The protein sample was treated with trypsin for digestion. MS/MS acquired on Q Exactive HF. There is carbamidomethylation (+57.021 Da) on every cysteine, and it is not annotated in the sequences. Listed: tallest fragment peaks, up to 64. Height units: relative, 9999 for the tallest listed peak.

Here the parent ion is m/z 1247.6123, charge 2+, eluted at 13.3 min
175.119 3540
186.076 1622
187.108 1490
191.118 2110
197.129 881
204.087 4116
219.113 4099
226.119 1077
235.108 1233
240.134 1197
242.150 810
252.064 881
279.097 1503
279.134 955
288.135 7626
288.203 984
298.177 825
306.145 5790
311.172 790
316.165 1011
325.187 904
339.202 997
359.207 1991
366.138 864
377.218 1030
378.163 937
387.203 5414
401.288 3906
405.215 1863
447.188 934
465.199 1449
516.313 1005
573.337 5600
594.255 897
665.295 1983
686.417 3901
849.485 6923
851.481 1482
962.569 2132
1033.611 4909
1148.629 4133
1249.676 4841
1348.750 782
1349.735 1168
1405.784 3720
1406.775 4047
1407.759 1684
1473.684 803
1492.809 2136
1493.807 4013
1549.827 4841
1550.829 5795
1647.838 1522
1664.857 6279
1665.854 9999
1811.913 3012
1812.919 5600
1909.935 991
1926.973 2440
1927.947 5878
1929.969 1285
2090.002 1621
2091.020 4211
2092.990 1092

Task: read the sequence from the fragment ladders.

For precursor m/z 1247.6123 and charge 2+: neutral mass 2493.210 Da.

y series, C-terminal residue first, counted from water plus a proton (19.018):
y1 175.119: +156.101 = R
y2 288.203: +113.084 = L/I
y3 401.288: +113.085 = L/I
y4 516.313: +115.025 = D
y5 573.337: +57.024 = G
y6 686.417: +113.080 = L/I
y7 849.485: +163.068 = Y
y8 962.569: +113.084 = L/I
y9 1033.611: +71.042 = A
y10 1148.629: +115.018 = D
y12 1348.750: +200.121 = possibly L/I + S, or T + V (order not shown)
y13 1405.784: +57.034 = G
y14 1492.809: +87.025 = S
y15 1549.827: +57.018 = G
y16 1664.857: +115.030 = D
y17 1811.913: +147.056 = F
y19 2090.002: +278.089 = possibly D + Y, or F + M, or M + M(+15.99) (order not shown)
MH+ - last y ion: 404.22 = an unresolved gap

b series, read from the N-terminus, starting from a proton (1.007):
b2 219.113: +218.106 = possibly A + F (order not shown)
b3 306.145: +87.032 = S
b4 405.215: +99.070 = V

Together the steps give {218.106}SV{278.089}FDGSG{200.121}DALYLGDLLR, with each open stretch written as its mass. L stands for leucine or isoleucine, which have the same mass.

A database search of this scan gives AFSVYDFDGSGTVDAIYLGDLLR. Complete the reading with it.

AF accounts for the 218.106 gap (calc. 218.106).
YD accounts for the 278.089 gap (calc. 278.090).
TV accounts for the 200.121 gap (calc. 200.116).
Total: 2493.206 Da calculated, 2493.210 Da from the precursor.

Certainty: 99%
Peaks accounted for:
m/z 175.119: y1
m/z 288.203: y2
m/z 401.288: y3
m/z 516.313: y4
m/z 573.337: y5
m/z 686.417: y6
m/z 849.485: y7
m/z 962.569: y8
m/z 1033.611: y9
m/z 1148.629: y10
m/z 1348.750: y12
m/z 1405.784: y13
m/z 1492.809: y14
m/z 1549.827: y15
m/z 1664.857: y16
m/z 1811.913: y17
m/z 1926.973: y18
m/z 2090.002: y19
m/z 219.113: b2
m/z 306.145: b3
m/z 405.215: b4
m/z 1647.838: y16-NH3
m/z 1909.935: y18-NH3
m/z 288.135: b3-H2O
m/z 387.203: b4-H2O
m/z 665.295: b6-H2O
m/z 191.118: a2
m/z 377.218: a4
m/z 187.108: int(SV)
m/z 235.108: int(FS)
m/z 279.097: int(YD)
m/z 378.163: int(VYD)
m/z 465.199: int(SVYD)
m/z 1550.829: y15 iso1
m/z 1665.854: y16 iso1
m/z 1812.919: y17 iso1